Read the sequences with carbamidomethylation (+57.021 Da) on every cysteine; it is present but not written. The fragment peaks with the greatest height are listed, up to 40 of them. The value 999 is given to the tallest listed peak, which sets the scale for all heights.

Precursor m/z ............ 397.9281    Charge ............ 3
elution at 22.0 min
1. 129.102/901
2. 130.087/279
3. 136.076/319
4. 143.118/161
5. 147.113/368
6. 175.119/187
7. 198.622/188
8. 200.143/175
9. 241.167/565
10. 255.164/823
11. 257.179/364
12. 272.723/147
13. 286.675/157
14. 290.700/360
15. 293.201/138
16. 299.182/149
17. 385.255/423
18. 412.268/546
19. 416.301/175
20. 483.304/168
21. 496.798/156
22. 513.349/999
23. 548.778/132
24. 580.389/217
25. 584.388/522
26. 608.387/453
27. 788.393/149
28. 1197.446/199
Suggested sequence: AARLPVAPLRK [0.99]
Modifications: none
Chemical formula: C54H98N18O12
Theoretical neutral mass: 1190.7612 Da
Intensity explained: 63%
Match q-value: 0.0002
Assignments:
- y4+, 513.349
- y1-H2O+, 129.102
- b5++, 255.164
- b4+, 412.268
- y5+, 584.388
- b6+, 608.387
- y1+, 147.113
- y4++, 257.179
- y1-NH3+, 130.087
- a6+, 580.389
- y3+, 416.301
- y3-NH3++, 200.143
- b3+, 299.182

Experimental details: The digest was prepared with trypsin. Method used for fragmentation: HCD.